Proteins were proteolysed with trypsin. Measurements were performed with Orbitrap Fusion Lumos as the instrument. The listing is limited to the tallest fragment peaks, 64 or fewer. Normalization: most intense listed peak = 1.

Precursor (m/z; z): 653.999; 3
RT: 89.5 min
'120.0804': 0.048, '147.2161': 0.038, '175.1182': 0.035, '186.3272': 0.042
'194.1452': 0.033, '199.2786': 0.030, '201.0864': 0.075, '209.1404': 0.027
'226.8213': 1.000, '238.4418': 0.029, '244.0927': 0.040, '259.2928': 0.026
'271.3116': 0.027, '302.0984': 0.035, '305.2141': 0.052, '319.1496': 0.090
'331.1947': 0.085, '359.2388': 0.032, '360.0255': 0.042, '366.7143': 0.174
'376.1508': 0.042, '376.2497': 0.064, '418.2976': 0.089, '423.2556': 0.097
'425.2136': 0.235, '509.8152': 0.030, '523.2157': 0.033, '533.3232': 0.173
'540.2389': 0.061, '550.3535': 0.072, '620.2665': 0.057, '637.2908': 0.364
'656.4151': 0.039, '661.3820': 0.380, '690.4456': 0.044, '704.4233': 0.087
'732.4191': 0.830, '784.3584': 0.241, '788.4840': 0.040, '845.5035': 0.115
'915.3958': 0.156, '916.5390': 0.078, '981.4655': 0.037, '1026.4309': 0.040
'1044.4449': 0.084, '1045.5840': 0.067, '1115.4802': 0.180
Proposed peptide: [+304.2071]-LDQALAEMFPDYSR
Probability: 0.99
Modifications: a TMTpro tag on the N-terminus; Monoisotopic mass: 1958.9733 Da; Explained intensity: 64%; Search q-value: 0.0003; Precursor neutral mass: 1958.975 Da; Order taken from the database: Y12-S13
Ion assignments: y1+ 175.1182, y3+ 425.2136, y4+ 540.2389, y5+ 637.2908, y5++ 319.1496, y6+ 784.3584, y7+ 915.3958, y8+ 1044.4449, y9+ 1115.4802, b1+ 418.2976, b2+ 533.3232, b3+ 661.3820, b4+ 732.4191, b5+ 845.5035, b6+ 916.5390, b7+ 1045.5840, y4-NH3+ 523.2157, y5-NH3+ 620.2665, y8-H2O+ 1026.4309, a4+ 704.4233, internal-AE 201.0864, internal-DQ 244.0927, internal-PDY 376.1508, imm F 120.0804, intact tag 305.2141